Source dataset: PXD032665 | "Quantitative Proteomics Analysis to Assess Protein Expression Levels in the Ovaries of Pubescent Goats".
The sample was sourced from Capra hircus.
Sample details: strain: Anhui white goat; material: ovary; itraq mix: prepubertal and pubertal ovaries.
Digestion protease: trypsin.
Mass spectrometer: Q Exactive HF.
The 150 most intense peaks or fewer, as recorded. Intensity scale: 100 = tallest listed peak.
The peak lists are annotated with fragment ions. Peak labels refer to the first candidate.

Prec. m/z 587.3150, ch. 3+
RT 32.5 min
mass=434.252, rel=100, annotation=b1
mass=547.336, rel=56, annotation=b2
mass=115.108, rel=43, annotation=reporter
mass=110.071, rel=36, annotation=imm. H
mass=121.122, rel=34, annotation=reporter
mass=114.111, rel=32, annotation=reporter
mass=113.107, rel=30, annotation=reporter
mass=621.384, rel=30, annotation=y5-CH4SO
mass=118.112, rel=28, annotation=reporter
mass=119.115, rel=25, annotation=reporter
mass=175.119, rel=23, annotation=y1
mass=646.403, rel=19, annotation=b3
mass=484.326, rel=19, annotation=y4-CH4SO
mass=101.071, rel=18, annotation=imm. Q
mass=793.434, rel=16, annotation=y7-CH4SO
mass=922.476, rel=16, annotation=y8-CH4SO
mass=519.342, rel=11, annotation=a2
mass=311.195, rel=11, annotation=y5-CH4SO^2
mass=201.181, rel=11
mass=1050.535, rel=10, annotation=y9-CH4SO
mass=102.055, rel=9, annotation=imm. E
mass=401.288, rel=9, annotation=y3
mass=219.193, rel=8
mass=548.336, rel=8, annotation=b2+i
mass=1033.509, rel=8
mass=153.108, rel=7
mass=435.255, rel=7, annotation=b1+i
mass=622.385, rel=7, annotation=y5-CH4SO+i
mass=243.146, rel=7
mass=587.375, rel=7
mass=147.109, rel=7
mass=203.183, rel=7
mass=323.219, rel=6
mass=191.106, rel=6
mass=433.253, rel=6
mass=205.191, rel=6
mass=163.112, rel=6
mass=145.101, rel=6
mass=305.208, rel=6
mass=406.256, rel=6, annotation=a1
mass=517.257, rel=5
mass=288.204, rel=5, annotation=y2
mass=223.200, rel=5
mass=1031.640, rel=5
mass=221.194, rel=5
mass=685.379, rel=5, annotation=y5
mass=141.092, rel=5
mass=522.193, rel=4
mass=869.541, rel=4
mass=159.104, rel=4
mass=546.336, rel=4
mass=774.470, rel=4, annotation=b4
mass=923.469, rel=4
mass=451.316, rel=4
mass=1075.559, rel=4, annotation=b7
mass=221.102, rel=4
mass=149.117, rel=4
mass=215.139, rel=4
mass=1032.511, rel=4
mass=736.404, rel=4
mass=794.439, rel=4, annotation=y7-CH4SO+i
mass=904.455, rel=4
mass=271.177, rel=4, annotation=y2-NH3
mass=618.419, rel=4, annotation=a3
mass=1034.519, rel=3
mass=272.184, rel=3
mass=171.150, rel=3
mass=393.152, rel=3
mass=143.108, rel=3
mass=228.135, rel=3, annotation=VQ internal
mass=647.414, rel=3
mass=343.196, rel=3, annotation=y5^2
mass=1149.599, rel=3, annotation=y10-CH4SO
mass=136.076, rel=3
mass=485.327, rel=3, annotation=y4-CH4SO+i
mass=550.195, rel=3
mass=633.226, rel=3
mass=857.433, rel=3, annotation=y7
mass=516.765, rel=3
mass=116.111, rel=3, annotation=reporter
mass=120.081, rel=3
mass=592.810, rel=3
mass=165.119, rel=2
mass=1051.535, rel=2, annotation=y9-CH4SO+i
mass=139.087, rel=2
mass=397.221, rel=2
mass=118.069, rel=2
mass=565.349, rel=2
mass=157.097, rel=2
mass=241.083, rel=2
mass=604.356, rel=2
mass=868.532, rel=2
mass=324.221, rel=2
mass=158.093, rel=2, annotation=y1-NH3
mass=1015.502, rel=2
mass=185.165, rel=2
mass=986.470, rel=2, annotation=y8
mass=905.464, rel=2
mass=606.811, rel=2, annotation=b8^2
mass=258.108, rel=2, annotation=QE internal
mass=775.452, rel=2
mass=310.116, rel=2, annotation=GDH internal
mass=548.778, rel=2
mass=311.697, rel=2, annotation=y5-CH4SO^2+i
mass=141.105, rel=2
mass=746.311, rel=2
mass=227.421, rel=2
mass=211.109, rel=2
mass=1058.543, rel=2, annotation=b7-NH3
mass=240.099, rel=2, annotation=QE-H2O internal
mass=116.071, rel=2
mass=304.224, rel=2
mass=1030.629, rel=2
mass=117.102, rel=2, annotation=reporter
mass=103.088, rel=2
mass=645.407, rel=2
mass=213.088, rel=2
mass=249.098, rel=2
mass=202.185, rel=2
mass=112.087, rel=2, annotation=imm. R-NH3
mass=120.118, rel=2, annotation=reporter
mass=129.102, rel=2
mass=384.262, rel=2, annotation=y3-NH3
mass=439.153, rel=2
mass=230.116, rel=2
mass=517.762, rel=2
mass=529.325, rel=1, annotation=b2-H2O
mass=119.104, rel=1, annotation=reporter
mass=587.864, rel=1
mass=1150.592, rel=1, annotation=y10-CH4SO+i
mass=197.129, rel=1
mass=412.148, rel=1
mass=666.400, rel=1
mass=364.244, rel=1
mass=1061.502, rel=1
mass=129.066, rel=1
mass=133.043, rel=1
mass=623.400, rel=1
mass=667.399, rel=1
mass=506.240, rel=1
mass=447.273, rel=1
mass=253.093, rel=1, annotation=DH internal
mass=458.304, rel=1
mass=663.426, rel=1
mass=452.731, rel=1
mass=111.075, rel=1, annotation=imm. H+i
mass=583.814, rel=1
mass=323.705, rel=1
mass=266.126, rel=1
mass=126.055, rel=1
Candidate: [iTRAQ8plex]-EIVQEGDHM[Oxidation]IIR, probability 99%
Elemental formula: C68[13C]7H126N21[15N]O24S
Theoretical neutral mass: 1758.9241 Da
Mass error: -0.5 ppm
Backbone bonds with an ion: 10 of 11
Neutral mass: 1758.923 Da